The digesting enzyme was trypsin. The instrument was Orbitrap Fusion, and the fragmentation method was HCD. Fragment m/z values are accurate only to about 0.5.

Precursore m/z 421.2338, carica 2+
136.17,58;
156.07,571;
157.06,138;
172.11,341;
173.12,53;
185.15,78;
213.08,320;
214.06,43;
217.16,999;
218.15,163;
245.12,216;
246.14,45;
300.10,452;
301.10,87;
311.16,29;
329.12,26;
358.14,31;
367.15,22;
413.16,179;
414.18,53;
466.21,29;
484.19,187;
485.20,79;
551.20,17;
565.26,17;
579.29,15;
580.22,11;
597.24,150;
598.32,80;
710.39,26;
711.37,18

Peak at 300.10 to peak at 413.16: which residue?
The two peaks differ by 113.06; this matches leucine or isoleucine (L/I), residue mass 113.08.

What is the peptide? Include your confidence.
  MLLAISGH (near certain, 99%)

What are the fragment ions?
156.07 = y1; 213.08 = y2; 300.10 = y3; 413.16 = y4; 484.19 = y5; 597.24 = y6; 710.39 = y7; 245.12 = b2; 358.14 = b3; 466.21 = y5-H2O; 579.29 = y6-H2O; 217.16 = a2; 414.18 = y4 isotope; 485.20 = y5 isotope

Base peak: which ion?
m/z 217.16 corresponds to a2, i.e. the first 2 residues (ML), charge 1+, minus CO.

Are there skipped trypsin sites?
Missed cleavages: none.